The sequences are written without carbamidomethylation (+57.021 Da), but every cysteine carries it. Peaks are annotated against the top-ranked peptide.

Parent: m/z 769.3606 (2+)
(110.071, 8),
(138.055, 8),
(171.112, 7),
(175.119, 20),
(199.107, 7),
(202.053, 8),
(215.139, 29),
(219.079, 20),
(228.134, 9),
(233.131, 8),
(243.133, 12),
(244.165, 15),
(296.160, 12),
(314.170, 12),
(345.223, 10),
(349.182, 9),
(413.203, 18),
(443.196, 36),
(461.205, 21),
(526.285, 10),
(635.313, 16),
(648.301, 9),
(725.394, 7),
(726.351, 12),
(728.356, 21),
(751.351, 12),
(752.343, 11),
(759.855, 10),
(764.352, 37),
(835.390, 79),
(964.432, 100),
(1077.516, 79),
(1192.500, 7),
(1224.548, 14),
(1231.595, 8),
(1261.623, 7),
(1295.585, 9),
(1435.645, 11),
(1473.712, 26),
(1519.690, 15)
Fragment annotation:
175.12  y1+
215.14  a2+
219.08  AM(ox) internal
243.13  b2+
296.16  b3-H2O+
314.17  b3+
349.18  y3+
443.20  b4-H2O+
461.21  b4+
635.31  y6+
648.30  y12++
764.35  y7+
835.39  y8+
964.43  y9+
1077.52  y10+
1224.55  y11+
1231.60  y12-CH4SO+
1295.59  y12+
Likeliest peptide: EIAM(ox)LEAENTASSR
Confidence: confident, 99%
Alternatives: none
Chemical formula: C61H104N18O26S | Neutral mass: 1536.707 Da

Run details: Derived from Nicotiana benthamiana. Sample conditions: material: leaf nuclear fractions and isolated Cajal bodies; extract: fluorescence-activated sorted nuclei and particles, crosslink reversed; method: label-free, Orbitrap Exploris 480, top20 HCD; pooled peak list. Digestion was done with trypsin. Multiply charged fragments may be listed at their singly charged m/z, since the data were charge-deconvoluted.